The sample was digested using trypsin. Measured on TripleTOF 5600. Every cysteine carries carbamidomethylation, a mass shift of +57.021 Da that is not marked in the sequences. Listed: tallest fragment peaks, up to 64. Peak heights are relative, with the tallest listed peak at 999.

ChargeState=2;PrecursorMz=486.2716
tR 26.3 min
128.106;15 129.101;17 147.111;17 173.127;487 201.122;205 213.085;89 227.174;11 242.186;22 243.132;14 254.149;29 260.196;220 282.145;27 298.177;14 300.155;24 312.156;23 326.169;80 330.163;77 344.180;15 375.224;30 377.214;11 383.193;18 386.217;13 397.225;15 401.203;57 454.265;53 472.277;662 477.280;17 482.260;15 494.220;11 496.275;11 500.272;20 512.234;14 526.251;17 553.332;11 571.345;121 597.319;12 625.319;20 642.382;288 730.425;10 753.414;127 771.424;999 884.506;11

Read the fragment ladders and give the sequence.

The precursor, m/z 486.2716 with charge state 2+, has neutral mass 970.529 Da.

y series, reading in from the C-terminus, initial value water plus a proton (19.018):
y1 147.111: +128.093 = K
y2 260.196: +113.085 = L/I
y3 375.224: +115.028 = D
y4 472.277: +97.053 = P
y5 571.345: +99.068 = V
y6 642.382: +71.037 = A
y7 771.424: +129.042 = E
y8 884.506: +113.082 = L/I
What remains between the final y ion and the whole peptide (MH+)? 87.03 = S

b ions in order from the N-terminus, measured from a proton (1.007):
b2 201.122: +200.115 = a mass that would fit L/I + S, or T + V
b3 330.163: +129.041 = E
b4 401.203: +71.040 = A
b5 500.272: +99.069 = V
b6 597.319: +97.047 = P
Last b ion to whole peptide (MH+, less water): 356.21 = a gap that this step does not resolve

Sequence matched: SIEAVPDLK (theoretical mass 970.534 Da). The steps do not tell L from I, so the letters chosen there are not shown by the ladders.

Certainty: 99%
Annotation: 129.101 (y1-H2O), 147.111 (y1), 173.127 (a2), 201.122 (b2), 213.085 (PD internal), 242.186 (y2-H2O), 243.132 (IE internal), 260.196 (y2), 282.145 (EAV-H2O internal), 300.155 (EAV internal), 312.156 (b3-H2O), 326.169 (PDL internal), 330.163 (b3), 375.224 (y3), 377.214 (y7-H2O²⁺), 383.193 (b4-H2O), 386.217 (y7²⁺), 401.203 (b4), 454.265 (y4-H2O), 472.277 (y4), 482.260 (b5-H2O), 500.272 (b5), 553.332 (y5-H2O), 571.345 (y5), 597.319 (b6), 642.382 (y6), 753.414 (y7-H2O), 771.424 (y7), 884.506 (y8)